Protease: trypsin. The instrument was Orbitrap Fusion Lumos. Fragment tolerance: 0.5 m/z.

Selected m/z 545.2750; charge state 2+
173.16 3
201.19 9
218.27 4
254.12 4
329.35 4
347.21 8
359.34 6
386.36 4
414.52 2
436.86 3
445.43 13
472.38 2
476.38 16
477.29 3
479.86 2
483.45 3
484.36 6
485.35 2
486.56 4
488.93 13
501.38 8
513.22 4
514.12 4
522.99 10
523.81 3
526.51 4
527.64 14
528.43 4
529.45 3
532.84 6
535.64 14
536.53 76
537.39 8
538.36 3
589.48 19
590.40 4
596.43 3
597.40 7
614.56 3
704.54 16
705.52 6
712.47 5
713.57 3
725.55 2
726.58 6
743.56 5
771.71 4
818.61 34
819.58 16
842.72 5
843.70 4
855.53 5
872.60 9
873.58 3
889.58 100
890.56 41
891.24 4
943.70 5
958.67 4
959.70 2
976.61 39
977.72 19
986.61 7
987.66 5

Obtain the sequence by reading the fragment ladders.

The precursor's neutral mass is 1088.535 Da, given m/z 545.2750 and charge 2+.

y ions in order from the C-terminus, measured from water plus a proton (19.018):
y2 218.27: +199.25 = a gap that could be A + K/Q
y4 476.38: +258.11 = tentatively E + E
y5 589.48: +113.10 = L/I
y6 704.54: +115.06 = D
y7 818.61: +114.07 = N
y8 889.58: +70.97 = A
y9 976.61: +87.03 = S
Step from the final y ion to the whole peptide (MH+): 112.93 = L/I

b series, read from the N-terminus, starting from a proton (1.007):
b2 201.19: +200.18 = a gap that could be A + E, or C + P, or L/I + S, or T + V
b4 386.36: +185.17 = a gap that could be A + N, or G + K/Q
b5 501.38: +115.02 = D
b6 614.56: +113.18 = L/I
b7 743.56: +129.00 = E
b8 872.60: +129.04 = E
b9 943.70: +71.10 = A
The gap from the last b ion to the whole peptide (MH+, less water) is 127.83, which corresponds to K/Q

The peptide matched here is LSANDLEEAK; its mass is calculated as 1088.535 Da. The mass differences alone cannot distinguish L from I or K from Q.

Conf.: 99%
Fragment annotation: [(201.19, "b2"), (218.27, "y2"), (329.35, "y3-18"), (386.36, "b4"), (445.43, "y8^2"), (476.38, "y4"), (477.29, "y4 M+1"), (483.45, "b5-18"), (484.36, "b5-17"), (485.35, "b5-17 M+1"), (488.93, "y9^2"), (501.38, "b5"), (536.53, "precursor-18^2"), (589.48, "y5"), (590.40, "y5 M+1"), (596.43, "b6-18"), (597.40, "b6-17"), (614.56, "b6"), (704.54, "y6"), (705.52, "y6 M+1"), (725.55, "b7-18"), (743.56, "b7"), (818.61, "y7"), (819.58, "y7 M+1"), (855.53, "b8-17"), (872.60, "b8"), (873.58, "b8 M+1"), (889.58, "y8"), (890.56, "y8 M+1"), (943.70, "b9"), (958.67, "y9-18"), (959.70, "y9-18 M+1"), (976.61, "y9"), (977.72, "y9 M+1")]